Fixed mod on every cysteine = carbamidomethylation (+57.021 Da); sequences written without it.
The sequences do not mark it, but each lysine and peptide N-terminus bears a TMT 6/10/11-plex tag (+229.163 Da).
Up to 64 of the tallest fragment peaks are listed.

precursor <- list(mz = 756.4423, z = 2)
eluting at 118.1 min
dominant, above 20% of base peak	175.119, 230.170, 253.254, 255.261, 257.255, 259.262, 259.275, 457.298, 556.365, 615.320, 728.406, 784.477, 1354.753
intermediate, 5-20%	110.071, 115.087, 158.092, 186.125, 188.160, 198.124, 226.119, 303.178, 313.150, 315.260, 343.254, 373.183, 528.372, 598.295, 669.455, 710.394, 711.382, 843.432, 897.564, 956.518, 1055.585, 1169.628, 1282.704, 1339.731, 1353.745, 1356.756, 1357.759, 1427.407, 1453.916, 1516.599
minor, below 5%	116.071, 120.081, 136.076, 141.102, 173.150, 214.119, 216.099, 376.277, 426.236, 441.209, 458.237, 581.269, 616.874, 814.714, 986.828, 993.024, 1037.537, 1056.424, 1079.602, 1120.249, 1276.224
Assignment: LNVIDLPQSQR [99%]
Modified residues: only the fixed ones
Chemical formula: C63[13C]4H115N18[15N]O20
Theoretical neutral mass: 1510.8670 Da
Precursor mass error: +2.0 ppm
Intensity explained: 49%
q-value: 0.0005
Measured neutral mass: 1510.870 Da
Residues the ladder does not order: P7-S9
Assigned peaks:
ion	m/z
y(1)-NH3	158.092
y(1)	175.119
cleaved tag	230.170
y(2)	303.178
int. PQS	313.150
a(1)	315.260
b(1)	343.254
y(3)-NH3	373.183
int. LPQS	426.236
int. PQSQ	441.209
b(2)	457.298
a(3)	528.372
b(3)	556.365
y(5)-NH3	598.295
y(5)	615.320
b(4)	669.455
y(6)-H2O	710.394
y(6)-NH3	711.382
y(6)	728.406
b(5)	784.477
y(7)	843.432
b(6)	897.564
y(8)	956.518
y(9)	1055.585
y(10)	1169.628

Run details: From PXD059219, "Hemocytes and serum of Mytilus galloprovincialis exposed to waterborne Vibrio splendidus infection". The origin of the sample is Mytilus galloprovincialis. Conditions of this sample: run type: fraction series; material: hemocytes; tmt mix: 5 control and 5 Vibrio splendidus infected pools; fraction: high pH fraction 6. Digestion was done with trypsin. The experiment used LTQ Orbitrap Elite as its mass spectrometer.